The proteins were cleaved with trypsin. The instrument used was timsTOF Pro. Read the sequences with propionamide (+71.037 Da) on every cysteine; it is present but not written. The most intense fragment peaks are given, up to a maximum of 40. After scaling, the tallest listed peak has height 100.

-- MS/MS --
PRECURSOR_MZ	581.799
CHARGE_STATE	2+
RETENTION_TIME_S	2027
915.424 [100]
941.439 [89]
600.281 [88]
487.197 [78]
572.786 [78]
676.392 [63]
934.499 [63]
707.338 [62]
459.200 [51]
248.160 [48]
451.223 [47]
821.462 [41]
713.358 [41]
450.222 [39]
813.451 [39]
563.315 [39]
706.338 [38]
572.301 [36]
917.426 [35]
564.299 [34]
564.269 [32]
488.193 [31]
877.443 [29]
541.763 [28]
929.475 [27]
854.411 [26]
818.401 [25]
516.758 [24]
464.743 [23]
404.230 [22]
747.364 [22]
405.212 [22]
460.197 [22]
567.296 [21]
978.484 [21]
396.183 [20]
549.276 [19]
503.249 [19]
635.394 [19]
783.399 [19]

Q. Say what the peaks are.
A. {"248.160": "y(2) +TK", "450.222": "y(4) +SD", "676.392": "y(6) +LI", "813.451": "y(7) +H", "464.743": "y(8)++ +D", "487.197": "b(4)", "600.281": "b(5) +L", "915.424": "b(8) +ISD", "459.200": "a(4)", "572.786": "prec-H2O++"}

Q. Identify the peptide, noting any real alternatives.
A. SFDHLISDTK
Match confidence: confident, 99%
Other possibilities: none close

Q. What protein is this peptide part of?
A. Neurofibromin (NF1, P21359), residues 2543 to 2552.

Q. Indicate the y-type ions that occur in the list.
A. y2, y4, y6, y7 and y8.

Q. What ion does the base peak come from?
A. Peak m/z 915.424 -> b(8): the first 8 residues (SFDHLISD), charge 1+.